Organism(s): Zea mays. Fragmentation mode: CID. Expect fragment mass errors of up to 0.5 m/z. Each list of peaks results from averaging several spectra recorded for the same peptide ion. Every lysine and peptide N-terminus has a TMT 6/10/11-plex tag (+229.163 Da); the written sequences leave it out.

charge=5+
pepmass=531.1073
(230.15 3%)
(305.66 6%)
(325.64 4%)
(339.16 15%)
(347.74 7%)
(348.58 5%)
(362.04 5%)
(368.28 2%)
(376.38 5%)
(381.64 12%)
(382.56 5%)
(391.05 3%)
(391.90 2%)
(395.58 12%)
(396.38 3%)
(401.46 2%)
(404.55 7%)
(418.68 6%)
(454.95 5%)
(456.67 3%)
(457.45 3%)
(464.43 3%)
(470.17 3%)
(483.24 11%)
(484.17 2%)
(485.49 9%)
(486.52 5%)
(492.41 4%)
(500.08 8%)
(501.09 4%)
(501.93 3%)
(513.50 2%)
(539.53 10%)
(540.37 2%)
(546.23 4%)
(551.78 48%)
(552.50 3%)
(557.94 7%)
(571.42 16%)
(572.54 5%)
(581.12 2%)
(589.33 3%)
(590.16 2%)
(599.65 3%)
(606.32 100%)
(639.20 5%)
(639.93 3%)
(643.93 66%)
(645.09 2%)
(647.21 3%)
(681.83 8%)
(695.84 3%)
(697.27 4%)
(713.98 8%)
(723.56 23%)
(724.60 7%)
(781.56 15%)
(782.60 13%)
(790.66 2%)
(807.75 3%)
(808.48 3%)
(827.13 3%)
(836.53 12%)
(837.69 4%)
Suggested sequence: LGIPIIYGIDAVHGHNNVYK, probability 98%
Modified residues: only the fixed ones
Monoisotopic mass: 2650.5001 Da
Explained intensity: 51%
Order not shown by the fragments: L1-I3, P4-I5, G8-V18
Ion assignments: y1 376.38, a3 485.49, b3 513.50, y2 539.53, y2 isotope 540.37, y13+++ 551.78, y14+++ 606.32, y15+++ 643.93, b5 723.56, b5 isotope 724.60, b6 836.53, b6 isotope 837.69